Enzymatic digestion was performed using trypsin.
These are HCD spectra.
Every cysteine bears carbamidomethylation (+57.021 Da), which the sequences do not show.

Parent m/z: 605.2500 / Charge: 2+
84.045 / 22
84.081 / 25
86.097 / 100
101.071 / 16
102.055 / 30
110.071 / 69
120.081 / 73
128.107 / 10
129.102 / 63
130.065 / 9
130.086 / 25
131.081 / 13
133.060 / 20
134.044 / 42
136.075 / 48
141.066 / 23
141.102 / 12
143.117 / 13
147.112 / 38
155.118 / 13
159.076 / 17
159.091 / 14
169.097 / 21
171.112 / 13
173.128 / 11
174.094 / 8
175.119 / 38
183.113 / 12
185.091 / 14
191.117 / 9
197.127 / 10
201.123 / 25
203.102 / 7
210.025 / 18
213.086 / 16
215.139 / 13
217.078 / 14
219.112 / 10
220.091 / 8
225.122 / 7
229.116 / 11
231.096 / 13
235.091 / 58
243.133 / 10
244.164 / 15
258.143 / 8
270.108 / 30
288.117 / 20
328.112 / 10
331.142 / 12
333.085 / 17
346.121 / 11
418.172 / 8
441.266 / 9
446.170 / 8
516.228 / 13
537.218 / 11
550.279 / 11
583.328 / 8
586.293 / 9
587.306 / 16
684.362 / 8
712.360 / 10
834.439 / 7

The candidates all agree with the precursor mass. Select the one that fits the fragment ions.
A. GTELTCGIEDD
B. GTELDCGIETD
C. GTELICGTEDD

B (GTELDCGIETD). How many b and y ions does each candidate match? 3 for A, 5 for B and 3 for C.

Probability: 99%
Peak annotations: immonium L/I 86.097, y2 235.091, y1 134.044, b3-H2O 270.108, immonium E 102.055, b2-H2O 141.066, immonium E-H2O 84.045, b3 288.117, b2 159.076, int(DCG) 333.085, y2-H2O 217.078, b5 516.228, a2 131.081, int(CGI) 331.142, y3-H2O 346.121, int(LDCG) 446.170